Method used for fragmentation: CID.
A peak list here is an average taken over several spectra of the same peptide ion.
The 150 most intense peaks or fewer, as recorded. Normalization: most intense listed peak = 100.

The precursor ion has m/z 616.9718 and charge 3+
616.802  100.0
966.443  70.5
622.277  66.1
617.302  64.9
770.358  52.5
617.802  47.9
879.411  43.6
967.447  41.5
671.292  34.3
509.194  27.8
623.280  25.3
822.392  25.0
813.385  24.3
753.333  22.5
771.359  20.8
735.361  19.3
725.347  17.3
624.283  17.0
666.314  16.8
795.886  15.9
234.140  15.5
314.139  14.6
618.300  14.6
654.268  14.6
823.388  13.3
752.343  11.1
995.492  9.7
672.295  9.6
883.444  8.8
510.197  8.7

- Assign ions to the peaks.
  966.443: y9 | 622.277: y5 | 770.358: b7 | 879.411: y8 | 967.447: y9 iso1 | 671.292: b6 | 509.194: y4 | 623.280: y5 iso1 | 822.392: y7 | 753.333: b7-NH3 | 771.359: b7 iso1 | 735.361: y6 | 624.283: y5 iso2 | 234.140: y2 | 314.139: b3 | 654.268: b6-NH3 | 823.388: y7 iso1 | 752.343: b7-H2O | 672.295: b6 iso1 | 883.444: b8 | 510.197: y4 iso1

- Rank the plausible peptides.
  ANQLEDVISGSILC(cam)DSK - 99%